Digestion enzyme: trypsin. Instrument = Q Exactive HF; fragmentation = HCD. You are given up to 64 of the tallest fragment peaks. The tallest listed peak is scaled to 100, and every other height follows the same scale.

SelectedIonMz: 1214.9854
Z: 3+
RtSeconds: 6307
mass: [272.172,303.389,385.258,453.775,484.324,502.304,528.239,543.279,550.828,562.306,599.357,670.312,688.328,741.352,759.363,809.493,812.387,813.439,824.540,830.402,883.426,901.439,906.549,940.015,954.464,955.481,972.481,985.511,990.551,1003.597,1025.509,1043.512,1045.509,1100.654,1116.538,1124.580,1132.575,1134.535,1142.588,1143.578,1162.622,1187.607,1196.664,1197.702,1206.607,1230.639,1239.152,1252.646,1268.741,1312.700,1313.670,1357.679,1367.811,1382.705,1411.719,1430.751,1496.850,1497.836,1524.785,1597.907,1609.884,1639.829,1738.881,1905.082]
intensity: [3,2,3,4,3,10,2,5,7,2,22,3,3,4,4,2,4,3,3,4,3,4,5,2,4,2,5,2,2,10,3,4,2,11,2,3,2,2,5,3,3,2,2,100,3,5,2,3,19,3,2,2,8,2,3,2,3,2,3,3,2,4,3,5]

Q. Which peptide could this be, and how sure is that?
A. GSSGASVAAAAAAAVAVVESM(ox)VTATEVAPPPPPVEVPIR
Confidence in the match: strong, 90%

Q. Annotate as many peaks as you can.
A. 385.258 (y3+); 453.775 (y8++); 484.324 (y4+); 502.304 (y9++); 528.239 (b7-H2O+); 550.828 (y10++); 599.357 (y11++); 670.312 (b9-H2O+); 688.328 (b9+); 741.352 (b10-H2O+); 759.363 (b10+); 809.493 (y7+); 812.387 (b11-H2O+); 830.402 (b11+); 883.426 (b12-H2O+); 901.439 (b12+); 906.549 (y8+); 954.464 (b13-H2O+); 972.481 (b13+); 1003.597 (y9+); 1025.509 (b14-H2O+); 1043.512 (b14+); 1100.654 (y10+); 1124.580 (b15-H2O+); 1142.588 (b15+); 1197.702 (y11+); 1268.741 (y12+); 1312.700 (b17+); 1367.811 (y13+); 1496.850 (y14+); 1597.907 (y15+)

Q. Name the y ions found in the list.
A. y3, y4, y7, y8, y9, y10, y11, y12, y13, y14 and y15.